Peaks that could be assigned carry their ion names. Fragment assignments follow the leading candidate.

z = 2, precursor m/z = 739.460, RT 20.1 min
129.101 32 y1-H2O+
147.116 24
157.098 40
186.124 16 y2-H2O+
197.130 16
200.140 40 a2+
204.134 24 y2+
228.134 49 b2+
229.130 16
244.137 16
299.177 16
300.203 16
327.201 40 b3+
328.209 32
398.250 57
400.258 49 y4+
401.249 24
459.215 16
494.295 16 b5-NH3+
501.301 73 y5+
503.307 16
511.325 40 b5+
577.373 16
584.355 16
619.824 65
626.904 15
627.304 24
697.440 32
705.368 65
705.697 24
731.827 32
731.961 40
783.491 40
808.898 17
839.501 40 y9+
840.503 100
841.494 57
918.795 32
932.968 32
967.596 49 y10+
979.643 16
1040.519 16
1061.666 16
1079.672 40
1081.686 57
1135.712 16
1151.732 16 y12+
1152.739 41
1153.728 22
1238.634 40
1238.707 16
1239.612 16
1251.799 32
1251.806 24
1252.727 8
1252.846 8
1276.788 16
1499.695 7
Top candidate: NLVALKGPLATPVGK
Est. probability: 99%
Mods: none
Molecular formula: C68H120N18O18
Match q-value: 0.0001
Precursor neutral mass: 1476.905 Da
Stretches of unproven order: N1-L2, A4-L5, G7-A10, P12-V13, G14-K15

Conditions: Conditions of this sample: organism: Schwanniomyces etchellsii; strain: CECT 11406; material: yeast cells. The proteins underwent trypsin digestion. Instrument = TripleTOF 6600+.